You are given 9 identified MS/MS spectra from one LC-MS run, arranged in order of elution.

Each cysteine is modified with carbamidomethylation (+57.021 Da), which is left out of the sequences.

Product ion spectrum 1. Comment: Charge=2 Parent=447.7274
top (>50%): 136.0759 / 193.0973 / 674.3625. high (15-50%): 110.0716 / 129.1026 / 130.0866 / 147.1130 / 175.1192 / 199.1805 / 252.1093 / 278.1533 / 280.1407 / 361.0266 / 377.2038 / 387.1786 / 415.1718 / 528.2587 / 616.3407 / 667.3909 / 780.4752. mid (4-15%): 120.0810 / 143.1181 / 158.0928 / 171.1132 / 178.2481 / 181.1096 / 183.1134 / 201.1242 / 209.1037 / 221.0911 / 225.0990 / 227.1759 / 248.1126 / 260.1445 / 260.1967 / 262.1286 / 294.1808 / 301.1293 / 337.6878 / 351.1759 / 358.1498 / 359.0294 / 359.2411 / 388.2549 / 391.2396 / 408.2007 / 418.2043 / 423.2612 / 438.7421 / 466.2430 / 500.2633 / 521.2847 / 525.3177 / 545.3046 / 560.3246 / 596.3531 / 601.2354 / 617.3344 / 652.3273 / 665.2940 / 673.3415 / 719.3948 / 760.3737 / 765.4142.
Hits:
* GYGGHYIK: 0.99
Modified residues: none | Cleavages seen: 6 of 7 | Measured neutral mass: 893.440 Da | Order not fixed by the main ion series: G1-Y2
Fragment matches:
- immonium H, 110.0716
- y1-H2O, 129.1026
- y1-NH3, 130.0866
- immonium Y, 136.0759
- y1, 147.1130
- a2, 193.0973
- b2, 221.0911
- internal GGH, 252.1093
- y2, 260.1967
- y6 2+, 337.6878
- internal GHY, 358.1498
- internal YGGH, 415.1718
- y3, 423.2612
- y4, 560.3246
- y5, 617.3344
- y6, 674.3625
Likely also present: ILAAHAGLK/2 at m/z 447.28, with b2 227.1759, y4 388.2549, y5 525.3177, y6 596.3531, y7 667.3909, y8 780.4752

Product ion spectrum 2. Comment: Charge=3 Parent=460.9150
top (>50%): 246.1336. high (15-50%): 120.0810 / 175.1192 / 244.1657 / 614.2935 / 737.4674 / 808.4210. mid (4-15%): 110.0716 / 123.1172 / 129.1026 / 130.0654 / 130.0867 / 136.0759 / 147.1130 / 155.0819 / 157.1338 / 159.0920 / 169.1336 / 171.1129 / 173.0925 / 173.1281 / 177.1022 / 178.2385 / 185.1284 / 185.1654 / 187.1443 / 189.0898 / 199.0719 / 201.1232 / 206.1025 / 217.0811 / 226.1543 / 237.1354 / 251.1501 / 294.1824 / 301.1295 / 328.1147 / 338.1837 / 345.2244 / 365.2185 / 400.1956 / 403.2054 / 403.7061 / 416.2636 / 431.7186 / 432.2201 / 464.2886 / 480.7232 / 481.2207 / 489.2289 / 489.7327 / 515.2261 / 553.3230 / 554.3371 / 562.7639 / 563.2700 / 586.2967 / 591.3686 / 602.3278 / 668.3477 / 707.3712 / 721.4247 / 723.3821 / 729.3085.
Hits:
* VTVHTANWIDPK: 0.90
Modified residues: none | Cleavages seen: 4 of 11 | Source protein: Uncharacterized protein (Moth_0321, Q2RLN4) | Measured neutral mass: 1379.723 Da | Order not fixed by the main ion series: V1-T2, V3-N7, W8-D10
Fragment matches:
- immonium H, 110.0716
- y1-H2O, 129.1026
- y1-NH3, 130.0867
- y1, 147.1130
- immonium W, 159.0920
- a2, 173.1281
- b2, 201.1232
- y2-H2O, 226.1543
- y2, 244.1657
- b7, 723.3821

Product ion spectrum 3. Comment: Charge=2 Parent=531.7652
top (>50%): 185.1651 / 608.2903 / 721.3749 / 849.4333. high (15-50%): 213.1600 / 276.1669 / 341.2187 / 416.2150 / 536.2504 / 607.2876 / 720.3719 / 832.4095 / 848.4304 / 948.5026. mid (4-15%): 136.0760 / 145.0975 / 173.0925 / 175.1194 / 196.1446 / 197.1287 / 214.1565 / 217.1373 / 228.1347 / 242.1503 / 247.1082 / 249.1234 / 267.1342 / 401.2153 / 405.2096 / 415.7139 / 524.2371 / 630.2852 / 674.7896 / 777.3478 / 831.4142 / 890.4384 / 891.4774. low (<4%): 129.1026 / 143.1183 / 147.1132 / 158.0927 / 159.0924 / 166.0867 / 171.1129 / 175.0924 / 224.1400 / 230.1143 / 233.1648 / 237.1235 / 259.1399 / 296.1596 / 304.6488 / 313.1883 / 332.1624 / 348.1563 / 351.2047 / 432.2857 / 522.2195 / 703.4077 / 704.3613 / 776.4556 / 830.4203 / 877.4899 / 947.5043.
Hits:
* TALFNDPER: 0.90
Modified residues: none | Cleavages seen: 5 of 8 | Source protein: Asp23/Gls24 family envelope stress response protein (Moth_1186, Q2RJ89) | Measured neutral mass: 1061.516 Da | Order not fixed by the main ion series: T1-A2, N5-D6, P7-E8
Fragment matches:
- a2, 145.0975
- y1-NH3, 158.0927
- b2, 173.0925
- y1, 175.1194
- y3, 401.2153
- y5, 630.2852
- y6, 777.3478
- y7, 890.4384
Likely also present: IVQIAMETR/2 at m/z 530.79, with b2 213.1600, y2 276.1669, b3 341.2187, y3 405.2096, y4 536.2504, y5 607.2876, y6 720.3719, y7 848.4304, y8 947.5043

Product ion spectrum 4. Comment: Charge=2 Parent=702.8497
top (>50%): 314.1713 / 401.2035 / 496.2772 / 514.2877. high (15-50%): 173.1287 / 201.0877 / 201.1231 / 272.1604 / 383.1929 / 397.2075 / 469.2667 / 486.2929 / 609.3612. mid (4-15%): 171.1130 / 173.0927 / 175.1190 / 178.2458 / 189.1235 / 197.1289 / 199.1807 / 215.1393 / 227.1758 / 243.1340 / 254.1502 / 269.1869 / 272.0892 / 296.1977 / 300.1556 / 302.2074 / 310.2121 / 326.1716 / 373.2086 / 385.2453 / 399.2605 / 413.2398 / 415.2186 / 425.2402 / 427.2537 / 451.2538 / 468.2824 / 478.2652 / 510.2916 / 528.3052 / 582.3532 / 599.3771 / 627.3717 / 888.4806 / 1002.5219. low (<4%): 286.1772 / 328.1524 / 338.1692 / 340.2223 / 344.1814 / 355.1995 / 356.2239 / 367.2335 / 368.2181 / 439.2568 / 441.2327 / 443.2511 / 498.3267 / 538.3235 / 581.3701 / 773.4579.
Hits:
* DSSINDEIDKLR: 0.90
Modified residues: none | Cleavages seen: 4 of 11 | Measured neutral mass: 1403.685 Da | Order not fixed by the main ion series: D1-I4, E7-L11
Fragment matches:
- y1, 175.1190
- b3-H2O, 272.0892
- y5-NH3, 627.3717
- y6, 773.4579
- y7, 888.4806
- y8, 1002.5219

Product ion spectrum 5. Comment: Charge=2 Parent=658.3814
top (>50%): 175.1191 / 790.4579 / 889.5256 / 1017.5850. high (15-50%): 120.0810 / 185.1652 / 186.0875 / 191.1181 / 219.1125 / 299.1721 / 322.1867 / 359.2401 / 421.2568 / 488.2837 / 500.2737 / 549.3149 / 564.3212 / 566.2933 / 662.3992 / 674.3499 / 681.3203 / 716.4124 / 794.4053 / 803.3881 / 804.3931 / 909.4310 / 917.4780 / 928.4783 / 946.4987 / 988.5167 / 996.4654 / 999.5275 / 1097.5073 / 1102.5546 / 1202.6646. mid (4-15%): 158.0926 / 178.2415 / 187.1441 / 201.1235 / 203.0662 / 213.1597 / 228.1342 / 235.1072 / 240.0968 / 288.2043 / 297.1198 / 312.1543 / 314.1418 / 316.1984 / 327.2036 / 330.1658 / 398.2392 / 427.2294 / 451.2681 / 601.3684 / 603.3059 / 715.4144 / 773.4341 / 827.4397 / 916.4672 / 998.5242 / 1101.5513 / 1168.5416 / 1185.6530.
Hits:
* IGQQVQLQVFR: 0.99
Modified residues: none | Cleavages seen: 9 of 10 | Measured neutral mass: 1314.748 Da | Order not fixed by the main ion series: G2-Q3
Fragment matches:
- immonium F, 120.0810
- y1-NH3, 158.0926
- y1, 175.1191
- b3, 299.1721
- y2, 322.1867
- y3, 421.2568
- b4, 427.2294
- internal LQVF, 488.2837
- y4, 549.3149
- y5, 662.3992
- y6-NH3, 773.4341
- y6, 790.4579
- y7, 889.5256
- y8, 1017.5850
- y10, 1202.6646
Likely also present: VINALEAGEELR/2 at m/z 657.36, with b2 213.1597, y2 288.2043, b3 327.2036, b4 398.2392, y5 603.3059, y6 674.3499, y7 803.3881, y10 1101.5513

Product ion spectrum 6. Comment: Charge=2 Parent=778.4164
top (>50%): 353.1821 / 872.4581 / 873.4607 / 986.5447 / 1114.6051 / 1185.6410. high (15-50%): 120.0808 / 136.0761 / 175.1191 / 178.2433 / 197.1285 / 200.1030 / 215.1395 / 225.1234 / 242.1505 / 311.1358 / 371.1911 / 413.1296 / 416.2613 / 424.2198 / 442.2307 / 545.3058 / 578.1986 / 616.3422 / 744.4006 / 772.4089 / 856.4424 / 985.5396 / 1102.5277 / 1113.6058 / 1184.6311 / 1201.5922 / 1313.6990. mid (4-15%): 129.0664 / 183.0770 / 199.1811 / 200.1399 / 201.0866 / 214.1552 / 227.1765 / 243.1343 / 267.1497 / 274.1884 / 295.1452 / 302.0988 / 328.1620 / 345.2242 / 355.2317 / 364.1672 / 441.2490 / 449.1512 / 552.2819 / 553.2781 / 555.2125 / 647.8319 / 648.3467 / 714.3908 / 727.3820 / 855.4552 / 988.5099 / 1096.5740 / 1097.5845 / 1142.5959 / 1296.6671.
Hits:
* ILQVNDTPVNTWR: 0.90
Modified residues: none | Cleavages seen: 6 of 12 | Measured neutral mass: 1554.818 Da | Order not fixed by the main ion series: N5-D6, P8-W12
Fragment matches:
- y1, 175.1191
- a2, 199.1811
- b2, 227.1765
- b3, 355.2317
- y6, 772.4089
- y7-H2O, 855.4552
- y7-NH3, 856.4424
- y7, 873.4607
- y9, 1102.5277
- y10, 1201.5922
Likely also present: ELQAQLQQAEAAVR/2 at m/z 777.92, with b2 243.1343, y2 274.1884, y3 345.2242, b3 371.1911, y4 416.2613, b4 442.2307, y5 545.3058, y6 616.3422, y7 744.4006, y8 872.4581, y9 985.5396, y10 1113.6058, y11 1184.6311

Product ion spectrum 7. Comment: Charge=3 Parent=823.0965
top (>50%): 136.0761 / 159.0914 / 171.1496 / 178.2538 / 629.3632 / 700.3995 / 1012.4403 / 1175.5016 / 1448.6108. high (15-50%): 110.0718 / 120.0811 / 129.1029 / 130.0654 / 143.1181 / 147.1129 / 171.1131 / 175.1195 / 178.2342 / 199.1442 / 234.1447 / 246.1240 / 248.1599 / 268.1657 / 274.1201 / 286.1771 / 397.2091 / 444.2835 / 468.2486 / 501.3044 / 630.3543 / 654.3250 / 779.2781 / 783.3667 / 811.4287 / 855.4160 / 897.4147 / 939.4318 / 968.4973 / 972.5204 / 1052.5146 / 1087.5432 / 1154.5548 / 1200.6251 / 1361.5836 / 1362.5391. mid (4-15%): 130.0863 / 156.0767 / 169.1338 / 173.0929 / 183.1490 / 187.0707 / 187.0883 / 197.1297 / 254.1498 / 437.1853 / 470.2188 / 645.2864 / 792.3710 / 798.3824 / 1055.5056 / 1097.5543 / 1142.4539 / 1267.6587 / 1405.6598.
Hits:
* VAFTANNHLWLLDGSQAGAGPVTK: 0.99
Modified residues: none | Cleavages seen: 12 of 23 | Source protein: Copper amine oxidase-like protein (Moth_2083, Q2RGR3) | Measured neutral mass: 2466.268 Da | Order not fixed by the main ion series: V1-A2, F3-H8, W10-L11, G14-Q16, G18-A19, P21-V22
Fragment matches:
- immonium H, 110.0718
- immonium F, 120.0811
- y1-H2O, 129.1029
- y1-NH3, 130.0863
- a2, 143.1181
- y1, 147.1129
- immonium W, 159.0914
- b2, 171.1131
- y2, 248.1599
- internal GPV, 254.1498
- y4, 444.2835
- y5, 501.3044
- y7, 629.3632
- y8, 700.3995
- y9-NH3, 811.4287
- b8, 855.4160
- b9, 968.4973
- y11, 972.5204
- b21-NH3 2+, 1052.5146
- y12, 1087.5432
- y13, 1200.6251
- b11, 1267.6587
Likely also present: VVSWYDNEWAYSK/2 at m/z 823.88, with b2 199.1442, y2 234.1447, b3 286.1771, y3 397.2091, y4 468.2486, y5 654.3250, y6 783.3667, y7 897.4147, y8 1012.4403, y9 1175.5016, y10 1361.5836, y11 1448.6108

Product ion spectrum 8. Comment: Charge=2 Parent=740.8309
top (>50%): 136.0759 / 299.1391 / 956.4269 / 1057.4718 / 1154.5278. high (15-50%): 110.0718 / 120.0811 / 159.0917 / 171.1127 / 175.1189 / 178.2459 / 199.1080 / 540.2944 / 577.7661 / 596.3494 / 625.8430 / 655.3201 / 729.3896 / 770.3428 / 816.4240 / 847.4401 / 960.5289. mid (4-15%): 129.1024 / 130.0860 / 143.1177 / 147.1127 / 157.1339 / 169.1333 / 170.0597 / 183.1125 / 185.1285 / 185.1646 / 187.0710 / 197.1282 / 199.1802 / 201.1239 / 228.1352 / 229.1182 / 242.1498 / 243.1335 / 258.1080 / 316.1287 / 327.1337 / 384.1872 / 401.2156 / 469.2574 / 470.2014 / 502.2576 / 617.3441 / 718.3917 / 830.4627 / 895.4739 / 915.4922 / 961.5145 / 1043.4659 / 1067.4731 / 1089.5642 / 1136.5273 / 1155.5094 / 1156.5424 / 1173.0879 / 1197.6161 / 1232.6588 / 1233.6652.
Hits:
* YYPTWDDAFFR: 0.99
Modified residues: none | Cleavages seen: 8 of 10 | Measured neutral mass: 1479.647 Da | Order not fixed by the main ion series: none
Fragment matches:
- immonium F, 120.0811
- immonium Y, 136.0759
- immonium W, 159.0917
- internal PT-CO, 171.1127
- y1, 175.1189
- internal DA, 187.0710
- internal PT, 199.1080
- a2, 299.1391
- b2, 327.1337
- y3, 469.2574
- y7-NH3 2+, 470.2014
- y4, 540.2944
- y9 2+, 577.7661
- y5, 655.3201
- y6, 770.3428
- y7, 956.4269
- y8, 1057.4718
- y9, 1154.5278
Likely also present: GFWEIETPMLTR/2 at m/z 740.37, with y5 617.3441, y6 718.3917, y7 847.4401, y9 1089.5642

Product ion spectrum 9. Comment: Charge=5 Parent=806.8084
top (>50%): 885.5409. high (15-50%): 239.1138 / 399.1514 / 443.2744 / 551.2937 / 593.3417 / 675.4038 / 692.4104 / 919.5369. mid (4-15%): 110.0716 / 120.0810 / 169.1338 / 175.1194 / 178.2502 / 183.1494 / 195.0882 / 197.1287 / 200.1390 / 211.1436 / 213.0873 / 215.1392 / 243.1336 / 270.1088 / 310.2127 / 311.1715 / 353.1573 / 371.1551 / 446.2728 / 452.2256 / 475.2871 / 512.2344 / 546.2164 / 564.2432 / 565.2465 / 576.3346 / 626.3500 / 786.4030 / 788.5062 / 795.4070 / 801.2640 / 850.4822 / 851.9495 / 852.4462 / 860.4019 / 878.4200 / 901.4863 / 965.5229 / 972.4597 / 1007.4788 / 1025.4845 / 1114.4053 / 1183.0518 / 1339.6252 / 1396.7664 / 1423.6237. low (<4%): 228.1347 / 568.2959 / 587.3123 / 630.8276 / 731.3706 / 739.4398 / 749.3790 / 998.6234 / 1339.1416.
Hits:
* THNVVPFGIHASISELVNQAHMGMDNDPVNLVFSAIR: 0.90
Modified residues: none | Cleavages seen: 15 of 36 | Source protein: Carbon monoxide dehydrogenase/acetyl-CoA synthase subunit beta (P27989) | Measured neutral mass: 4029.006 Da | Order not fixed by the main ion series: T1-H2, P6-I9, H10-A11, I13-L16, N18-D27, P28-V29, N30-L31, S34-I36
Fragment matches:
- immonium H, 110.0716
- immonium F, 120.0810
- y1, 175.1194
- b2, 239.1138
- internal PVN, 311.1715
- b3, 353.1573
- y4, 446.2728
- b4, 452.2256
- b5, 551.2937
- b11 2+, 587.3123
- y5, 593.3417
- b12 2+, 630.8276
- y6, 692.4104
- b15-H2O 2+, 786.4030
- b16 2+, 851.9495
- b16 2+ iso1, 852.4462
- b17 2+, 901.4863
- y8, 919.5369
- b9, 965.5229
- b27 3+, 972.4597

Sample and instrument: Source species: Moorella thermoacetica ATCC 39073. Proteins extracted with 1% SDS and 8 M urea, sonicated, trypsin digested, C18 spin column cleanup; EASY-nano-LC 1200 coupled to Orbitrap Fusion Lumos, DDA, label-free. Proteolytic enzyme: trypsin. Tandem mass spectra were obtained on Orbitrap Fusion Lumos by means of HCD fragmentation.